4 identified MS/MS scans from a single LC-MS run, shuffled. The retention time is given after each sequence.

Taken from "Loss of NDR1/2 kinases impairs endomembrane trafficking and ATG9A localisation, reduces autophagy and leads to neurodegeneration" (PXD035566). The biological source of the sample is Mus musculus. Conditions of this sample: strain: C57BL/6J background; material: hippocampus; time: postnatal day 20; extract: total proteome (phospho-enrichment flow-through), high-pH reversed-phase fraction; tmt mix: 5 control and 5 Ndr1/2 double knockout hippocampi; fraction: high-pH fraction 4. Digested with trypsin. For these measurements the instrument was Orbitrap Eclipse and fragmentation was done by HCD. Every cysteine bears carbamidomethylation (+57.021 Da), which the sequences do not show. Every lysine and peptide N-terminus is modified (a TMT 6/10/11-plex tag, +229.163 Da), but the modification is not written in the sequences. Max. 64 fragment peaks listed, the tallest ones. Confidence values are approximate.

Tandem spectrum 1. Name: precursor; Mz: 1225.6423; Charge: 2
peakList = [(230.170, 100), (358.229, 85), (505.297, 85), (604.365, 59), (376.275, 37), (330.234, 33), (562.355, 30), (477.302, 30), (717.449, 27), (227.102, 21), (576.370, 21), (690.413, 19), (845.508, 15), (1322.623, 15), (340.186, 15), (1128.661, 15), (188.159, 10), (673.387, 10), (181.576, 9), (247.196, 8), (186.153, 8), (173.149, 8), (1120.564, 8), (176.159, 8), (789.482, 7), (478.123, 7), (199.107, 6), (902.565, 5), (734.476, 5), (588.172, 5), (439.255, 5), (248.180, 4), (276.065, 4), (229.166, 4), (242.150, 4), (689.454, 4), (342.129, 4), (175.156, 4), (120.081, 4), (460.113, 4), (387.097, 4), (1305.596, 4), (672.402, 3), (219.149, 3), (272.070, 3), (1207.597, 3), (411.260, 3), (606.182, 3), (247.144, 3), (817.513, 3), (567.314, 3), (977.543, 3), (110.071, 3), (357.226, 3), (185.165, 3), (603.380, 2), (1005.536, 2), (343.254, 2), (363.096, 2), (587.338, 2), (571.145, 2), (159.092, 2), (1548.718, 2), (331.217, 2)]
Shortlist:
- QFVLQCDSDPELVQWK | 99%
Peak identities: 120.081 is imm. F, 159.092 is imm. W, 199.107 is int(PE-28), 219.149 is int(FV-28), 227.102 is int(PE), 230.170 is cleaved tag, 242.150 is int(LQ), 247.144 is int(FV), 276.065 is int(CD), 330.234 is a1, 340.186 is int(PEL), 342.129 is int(DPE), 358.229 is b1, 363.096 is int(CDS), 376.275 is y1, 439.255 is int(PELV), 477.302 is a2, 478.123 is int(CDSD), 505.297 is b2, 562.355 is y2, 567.314 is int(PELVQ), 576.370 is a3, 587.338 is b3-17, 604.365 is b3, 672.402 is y3-18, 673.387 is y3-17, 689.454 is a4, 690.413 is y3, 717.449 is b4, 789.482 is y4, 817.513 is a5, 845.508 is b5, 902.565 is y5, 977.543 is a6, 1005.536 is b6, 1120.564 is b7, 1128.661 is y7, 1207.597 is b8, 1305.596 is b9-17, 1322.623 is b9, 1548.718 is b11
Recorded at 126.7 min

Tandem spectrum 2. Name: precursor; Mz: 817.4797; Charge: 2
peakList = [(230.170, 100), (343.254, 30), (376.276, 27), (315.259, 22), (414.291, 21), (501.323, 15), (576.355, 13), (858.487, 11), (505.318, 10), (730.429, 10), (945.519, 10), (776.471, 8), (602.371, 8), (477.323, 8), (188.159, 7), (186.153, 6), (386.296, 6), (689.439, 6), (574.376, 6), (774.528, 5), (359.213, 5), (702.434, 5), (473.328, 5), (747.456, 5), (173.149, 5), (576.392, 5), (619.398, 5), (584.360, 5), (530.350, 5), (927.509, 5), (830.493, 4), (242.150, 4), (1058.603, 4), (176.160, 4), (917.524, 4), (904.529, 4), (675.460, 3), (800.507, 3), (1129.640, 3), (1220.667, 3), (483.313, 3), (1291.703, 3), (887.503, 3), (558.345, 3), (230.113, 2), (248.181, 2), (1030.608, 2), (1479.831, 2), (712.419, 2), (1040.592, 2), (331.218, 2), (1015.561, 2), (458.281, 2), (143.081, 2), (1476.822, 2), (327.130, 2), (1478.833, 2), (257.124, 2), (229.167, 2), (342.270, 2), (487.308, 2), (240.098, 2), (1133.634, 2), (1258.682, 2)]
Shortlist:
- LASTQQSLAEK | 99%
Peak identities: 230.113 is int(TQ), 230.170 is cleaved tag, 257.124 is int(QQ), 315.259 is a1, 343.254 is b1, 376.276 is y1, 386.296 is a2, 414.291 is b2, 473.328 is a3, 483.313 is b3-18, 487.308 is y2-18, 501.323 is b3, 505.318 is y2, 558.345 is y3-18, 574.376 is a4, 576.355 is y3, 584.360 is b4-18, 602.371 is b4, 689.439 is y4, 702.434 is a5, 712.419 is b5-18, 730.429 is b5, 776.471 is y5, 830.493 is a6, 858.487 is b6, 887.503 is y6-17, 904.529 is y6, 917.524 is a7, 927.509 is b7-18, 945.519 is b7, 1015.561 is y7-17, 1030.608 is a8, 1040.592 is b8-18, 1058.603 is b8, 1129.640 is b9, 1133.634 is y8, 1220.667 is y9, 1258.682 is b10, 1291.703 is y10
Recorded at 62.3 min

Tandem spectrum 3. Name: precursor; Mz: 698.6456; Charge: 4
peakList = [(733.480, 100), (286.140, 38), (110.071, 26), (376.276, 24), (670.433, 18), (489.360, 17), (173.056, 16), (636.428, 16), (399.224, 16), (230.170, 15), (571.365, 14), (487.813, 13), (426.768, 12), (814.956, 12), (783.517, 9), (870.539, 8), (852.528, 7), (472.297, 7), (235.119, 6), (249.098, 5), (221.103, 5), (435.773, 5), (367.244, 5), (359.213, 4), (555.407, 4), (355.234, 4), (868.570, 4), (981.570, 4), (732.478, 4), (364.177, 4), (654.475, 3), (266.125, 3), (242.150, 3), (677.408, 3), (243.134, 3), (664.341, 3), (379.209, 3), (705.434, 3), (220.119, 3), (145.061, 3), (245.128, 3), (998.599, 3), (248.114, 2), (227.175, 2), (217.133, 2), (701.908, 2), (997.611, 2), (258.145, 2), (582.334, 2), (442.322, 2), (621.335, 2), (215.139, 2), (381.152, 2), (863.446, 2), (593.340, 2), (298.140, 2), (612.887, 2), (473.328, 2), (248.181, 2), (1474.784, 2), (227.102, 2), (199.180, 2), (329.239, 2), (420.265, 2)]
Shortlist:
- EIVVIHQDPEALEDIRSLEK | 95%
Peak identities: 110.071 is imm. H, 230.170 is cleaved tag, 298.140 is int(PEA), 359.213 is b1, 376.276 is y1, 379.209 is int(IHQ), 381.152 is int(HQD), 472.297 is b2, 487.813 is y6^2, 571.365 is b3, 582.334 is b8^2, 670.433 is b4, 701.908 is y10^2, 705.434 is y4, 783.517 is b5, 814.956 is y12^2
Recorded at 108.2 min

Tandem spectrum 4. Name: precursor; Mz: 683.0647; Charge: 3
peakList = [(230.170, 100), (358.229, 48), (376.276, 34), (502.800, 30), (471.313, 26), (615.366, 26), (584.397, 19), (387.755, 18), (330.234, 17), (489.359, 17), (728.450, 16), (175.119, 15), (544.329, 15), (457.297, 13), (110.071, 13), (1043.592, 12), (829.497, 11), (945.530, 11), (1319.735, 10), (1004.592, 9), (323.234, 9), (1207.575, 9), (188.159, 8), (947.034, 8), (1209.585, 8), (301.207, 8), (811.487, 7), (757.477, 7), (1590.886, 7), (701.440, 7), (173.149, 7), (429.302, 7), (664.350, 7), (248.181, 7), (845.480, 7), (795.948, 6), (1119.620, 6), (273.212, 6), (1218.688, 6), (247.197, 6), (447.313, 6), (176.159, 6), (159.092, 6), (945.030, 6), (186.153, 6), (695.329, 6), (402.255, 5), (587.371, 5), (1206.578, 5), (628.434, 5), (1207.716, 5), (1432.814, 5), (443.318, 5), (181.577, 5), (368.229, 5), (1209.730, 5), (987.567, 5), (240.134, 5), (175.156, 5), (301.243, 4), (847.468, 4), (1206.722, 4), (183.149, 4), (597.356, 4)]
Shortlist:
- QVSALTVDTEERLK | 99%
Peak identities: 230.170 is cleaved tag, 323.234 is y3^2, 330.234 is a1, 358.229 is b1, 376.276 is y1, 387.755 is y4^2, 429.302 is a2, 457.297 is b2, 489.359 is y2, 502.800 is y6^2, 544.329 is b3, 587.371 is a4, 597.356 is b4-18, 615.366 is b4, 628.434 is y3-17, 728.450 is b5, 757.477 is y4-17, 795.948 is y12^2, 811.487 is b6-18, 829.497 is b6, 845.480 is y13^2, 987.567 is y6-17, 1004.592 is y6, 1043.592 is b8, 1119.620 is y7, 1218.688 is y8, 1319.735 is y9, 1432.814 is y10, 1590.886 is y12
Recorded at 77.5 min